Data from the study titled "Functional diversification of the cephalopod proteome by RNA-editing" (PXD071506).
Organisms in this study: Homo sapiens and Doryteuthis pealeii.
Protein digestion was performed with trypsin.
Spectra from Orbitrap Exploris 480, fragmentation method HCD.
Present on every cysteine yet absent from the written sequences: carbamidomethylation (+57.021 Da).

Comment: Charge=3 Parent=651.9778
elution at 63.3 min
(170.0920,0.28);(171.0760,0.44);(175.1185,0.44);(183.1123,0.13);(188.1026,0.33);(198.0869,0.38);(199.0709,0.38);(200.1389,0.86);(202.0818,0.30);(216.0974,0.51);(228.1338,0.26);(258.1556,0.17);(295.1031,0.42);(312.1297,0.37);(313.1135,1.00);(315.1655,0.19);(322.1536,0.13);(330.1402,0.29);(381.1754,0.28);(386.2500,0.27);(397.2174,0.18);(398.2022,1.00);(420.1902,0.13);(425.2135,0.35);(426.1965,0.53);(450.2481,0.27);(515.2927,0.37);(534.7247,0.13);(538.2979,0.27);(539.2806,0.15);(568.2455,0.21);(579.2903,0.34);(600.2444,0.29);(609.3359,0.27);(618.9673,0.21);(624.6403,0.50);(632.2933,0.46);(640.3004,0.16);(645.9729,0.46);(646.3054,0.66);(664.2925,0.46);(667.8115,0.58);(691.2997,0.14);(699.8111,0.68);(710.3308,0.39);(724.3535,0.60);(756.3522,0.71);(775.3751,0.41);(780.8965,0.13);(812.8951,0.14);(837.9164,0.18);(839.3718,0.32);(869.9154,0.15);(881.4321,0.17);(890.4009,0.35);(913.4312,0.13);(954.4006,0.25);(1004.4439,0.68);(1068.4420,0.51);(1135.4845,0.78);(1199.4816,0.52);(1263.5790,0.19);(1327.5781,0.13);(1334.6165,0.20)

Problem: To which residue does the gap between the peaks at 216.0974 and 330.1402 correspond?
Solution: Delta = 114.0428; match: asparagine (N) (residue mass 114.0429).

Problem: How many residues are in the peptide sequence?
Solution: A total of 16 residues.

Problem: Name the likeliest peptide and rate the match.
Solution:
* QSNILAKMNDEMEKM[Oxidation]R: high, 99%

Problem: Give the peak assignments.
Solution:
| m/z | ion |
|---|---|
| 313.1135 | b3-NH3 |
| 200.1389 | internal AK |
| 1135.4845 | y9-CH4SO |
| 756.3522 | y12^2 |
| 699.8111 | y11^2 |
| 1004.4439 | y8-CH4SO |
| 646.3054 | parent-NH3^3 |
| 724.3535 | y12-CH4SO^2 |
| 667.8115 | y11-CH4SO^2 |
| 426.1965 | b4-NH3 |
| 1199.4816 | y9 |
| 216.0974 | b2 |
| 1068.4420 | y8 |
| 645.9729 | parent-H2O^3 |
| 664.2925 | y10^2 |
| 632.2933 | y10-CH4SO^2 |
| 175.1185 | y1 |
| 775.3751 | y6-CH4SO |
| 710.3308 | y5 |
| 199.0709 | b2-NH3 |
| 198.0869 | b2-H2O |
| 515.2927 | y4-CH4SO |
| 312.1297 | b3-H2O |
| 425.2135 | b4-H2O |
| 890.4009 | b15^2 |
| 579.2903 | y4 |
| 188.1026 | a2 |
| 839.3718 | y6 |
| 202.0818 | internal SN |
| 330.1402 | b3 |
| 600.2444 | y9^2 |
| 450.2481 | y3 |
| 609.3359 | b6-H2O |
| 538.2979 | b5-H2O |
| 386.2500 | y3-CH4SO |
| 228.1338 | internal NI |
| 954.4006 | y7 |
| 568.2455 | y9-CH4SO^2 |
| 1334.6165 | y11-CH4SO |
| 1263.5790 | y10-CH4SO |
| 315.1655 | internal SNI |
| 837.9164 | y14-CH4SO^2 |
| 258.1556 | y2-CH4SO |
| 881.4321 | y15-CH4SO^2 |
| 869.9154 | y14^2 |
| 539.2806 | b5-NH3 |
| 812.8951 | y13^2 |
| 691.2997 | y11-NH3^2 |
| 420.1902 | y6^2 |
| 913.4312 | y15^2 |
| 1327.5781 | y10 |
| 780.8965 | y13-CH4SO^2 |
| 322.1536 | y2 |
| 534.7247 | y8^2 |

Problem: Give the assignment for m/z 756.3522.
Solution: For m/z 756.3522, the assignment is y12^2: the last 12 residues (LAKMNDEMEKMR), charge 2+.

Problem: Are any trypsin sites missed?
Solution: No cut occurred after K7 and K14, so the count is 2.